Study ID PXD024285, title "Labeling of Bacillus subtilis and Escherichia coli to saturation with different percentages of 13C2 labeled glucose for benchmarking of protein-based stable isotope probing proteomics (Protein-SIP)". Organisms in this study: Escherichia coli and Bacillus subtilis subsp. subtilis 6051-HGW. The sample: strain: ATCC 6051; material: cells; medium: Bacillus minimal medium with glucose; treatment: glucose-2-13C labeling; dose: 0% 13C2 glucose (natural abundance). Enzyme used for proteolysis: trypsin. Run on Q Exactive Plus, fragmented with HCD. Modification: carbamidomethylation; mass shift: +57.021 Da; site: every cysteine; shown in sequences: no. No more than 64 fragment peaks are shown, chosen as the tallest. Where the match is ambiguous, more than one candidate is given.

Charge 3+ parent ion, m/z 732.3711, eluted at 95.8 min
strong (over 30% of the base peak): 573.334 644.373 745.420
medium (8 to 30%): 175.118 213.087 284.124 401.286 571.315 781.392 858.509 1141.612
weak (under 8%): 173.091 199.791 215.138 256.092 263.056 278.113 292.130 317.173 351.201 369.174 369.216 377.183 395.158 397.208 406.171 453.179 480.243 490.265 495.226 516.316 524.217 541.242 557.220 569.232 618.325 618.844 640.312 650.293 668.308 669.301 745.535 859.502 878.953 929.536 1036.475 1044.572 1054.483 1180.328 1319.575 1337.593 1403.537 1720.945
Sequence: GAYGGYVLGSEPDAITAGDIIR
P(correct): 99%
Next best: none
Modifications: none | Calculated mass: 2194.0906 Da | Bond coverage: 15 of 21 | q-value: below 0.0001 | Protein: HTH-type transcriptional regulator CymR (cymR, O34527) | Protein positions: 60-81 | Species: Bacillus subtilis | Precursor neutral mass: 2194.091 Da | Order taken from the database: G1-Y3, G9-E11
Peak assignments: {"TA internal": 173.09, "y1": 175.12, "PD internal": 213.09, "IT internal": 215.14, "YGG internal": 278.11, "PDA internal": 284.12, "b3": 292.13, "GGYV internal": 377.18, "PDAI internal": 397.21, "y3": 401.29, "b5": 406.17, "y4": 516.32, "a6": 541.24, "b6": 569.23, "y11^2+": 571.32, "y5": 573.33, "a7": 640.31, "y6": 644.37, "b7-H2O": 650.29, "b7": 668.31, "y7": 745.42, "b8": 781.39, "y8": 858.51, "y9": 929.54, "b11-H2O": 1036.48, "y10": 1044.57, "b11": 1054.48, "y11": 1141.61, "b14-H2O": 1319.58, "b14": 1337.59}